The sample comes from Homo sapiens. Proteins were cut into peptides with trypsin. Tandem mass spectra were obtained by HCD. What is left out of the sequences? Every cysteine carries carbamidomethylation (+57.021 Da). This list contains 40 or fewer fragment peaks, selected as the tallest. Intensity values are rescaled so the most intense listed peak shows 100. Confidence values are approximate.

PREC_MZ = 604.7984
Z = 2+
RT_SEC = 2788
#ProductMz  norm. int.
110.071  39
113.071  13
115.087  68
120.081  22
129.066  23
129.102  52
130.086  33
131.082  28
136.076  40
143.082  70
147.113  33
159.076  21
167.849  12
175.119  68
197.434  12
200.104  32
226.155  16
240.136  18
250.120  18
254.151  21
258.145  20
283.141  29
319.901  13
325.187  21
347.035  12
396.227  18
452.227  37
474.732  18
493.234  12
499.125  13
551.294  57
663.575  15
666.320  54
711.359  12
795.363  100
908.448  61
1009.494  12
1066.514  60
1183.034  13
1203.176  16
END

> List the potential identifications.
AAGTLEDVYNR (confidence 99%)

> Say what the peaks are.
a2 115.09; internal-AG 129.07; internal-GT-28 131.08; imm Y 136.08; b2 143.08; internal-GT 159.08; y1 175.12; b3 200.10; b4-18 283.14; b5-18 396.23; y3 452.23; y4 551.29; y5 666.32; y6 795.36; y7 908.45; y8 1009.49; y9 1066.51

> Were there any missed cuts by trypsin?
Zero missed sites.

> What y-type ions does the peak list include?
y1, y3, y4, y5, y6, y7, y8 and y9.